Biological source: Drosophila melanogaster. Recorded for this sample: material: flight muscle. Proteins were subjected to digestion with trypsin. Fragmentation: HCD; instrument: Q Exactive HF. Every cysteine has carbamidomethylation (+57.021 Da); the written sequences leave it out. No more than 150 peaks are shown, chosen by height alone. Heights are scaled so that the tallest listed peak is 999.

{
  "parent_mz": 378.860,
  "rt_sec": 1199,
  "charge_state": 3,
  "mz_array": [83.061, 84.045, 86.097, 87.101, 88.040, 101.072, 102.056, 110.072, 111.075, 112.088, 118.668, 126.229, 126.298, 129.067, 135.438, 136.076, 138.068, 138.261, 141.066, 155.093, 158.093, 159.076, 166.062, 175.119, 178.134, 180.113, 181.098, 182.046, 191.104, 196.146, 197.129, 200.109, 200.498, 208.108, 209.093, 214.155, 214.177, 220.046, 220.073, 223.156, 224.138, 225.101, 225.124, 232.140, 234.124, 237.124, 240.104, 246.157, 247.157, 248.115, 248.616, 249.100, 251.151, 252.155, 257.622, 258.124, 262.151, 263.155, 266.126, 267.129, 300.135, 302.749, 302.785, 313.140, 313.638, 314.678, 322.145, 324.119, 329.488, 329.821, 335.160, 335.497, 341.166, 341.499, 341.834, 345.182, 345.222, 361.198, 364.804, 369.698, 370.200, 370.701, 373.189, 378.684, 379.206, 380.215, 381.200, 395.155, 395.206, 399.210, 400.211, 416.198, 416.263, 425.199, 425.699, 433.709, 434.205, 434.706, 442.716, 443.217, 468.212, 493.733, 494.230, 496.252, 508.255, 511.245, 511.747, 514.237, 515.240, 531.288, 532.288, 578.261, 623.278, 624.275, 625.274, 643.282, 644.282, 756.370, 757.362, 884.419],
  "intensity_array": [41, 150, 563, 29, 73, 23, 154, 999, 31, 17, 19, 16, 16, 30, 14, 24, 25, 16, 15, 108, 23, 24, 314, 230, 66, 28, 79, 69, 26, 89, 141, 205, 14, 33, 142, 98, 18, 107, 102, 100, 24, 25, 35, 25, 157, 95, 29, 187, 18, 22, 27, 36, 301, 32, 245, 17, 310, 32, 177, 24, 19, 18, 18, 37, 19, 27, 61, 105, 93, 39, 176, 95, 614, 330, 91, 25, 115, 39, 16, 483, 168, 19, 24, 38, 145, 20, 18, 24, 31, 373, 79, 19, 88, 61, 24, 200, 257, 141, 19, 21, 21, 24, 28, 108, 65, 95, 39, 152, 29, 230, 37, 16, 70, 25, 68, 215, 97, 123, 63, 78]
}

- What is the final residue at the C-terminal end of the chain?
  That is arginine (R).

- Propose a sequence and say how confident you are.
  IHQLEDHSR, probability 99%

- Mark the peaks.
  175.12: y1, 262.15: y2, 399.21: y3, 200.11: y3++, 514.24: y4, 257.62: y4++, 643.28: y5, 322.15: y5++, 756.37: y6, 884.42: y7, 442.72: y7++, 511.25: y8++, 341.17: y8+++, 251.15: b2, 158.09: y1-NH3, 381.20: y3-H2O, 191.10: y3-H2O++, 248.62: y4-H2O++, 625.27: y5-H2O, 313.14: y5-H2O++, 433.71: y7-H2O++, 434.21: y7-NH3++, 361.20: b3-H2O, 223.16: a2, 266.13: HQ internal, 508.26: HQLE internal, 84.05: immonium E-H2O, 86.10: immonium L/I, 88.04: immonium D, 101.07: immonium Q, 102.06: immonium E, 110.07: immonium H, 112.09: immonium R-NH3, 87.10: immonium L/I iso1, 111.08: immonium H iso1, 252.16: b2 iso1, 258.12: y4++ iso1, 263.16: y2 iso1, 267.13: HQ internal iso1, 313.64: y5-H2O++ iso1, 341.50: y8+++ iso1, 341.83: y8+++ iso2, 400.21: y3 iso1, 434.71: y7-NH3++ iso1, 443.22: y7++ iso1, 511.75: y8++ iso1, 515.24: y4 iso1, 644.28: y5 iso1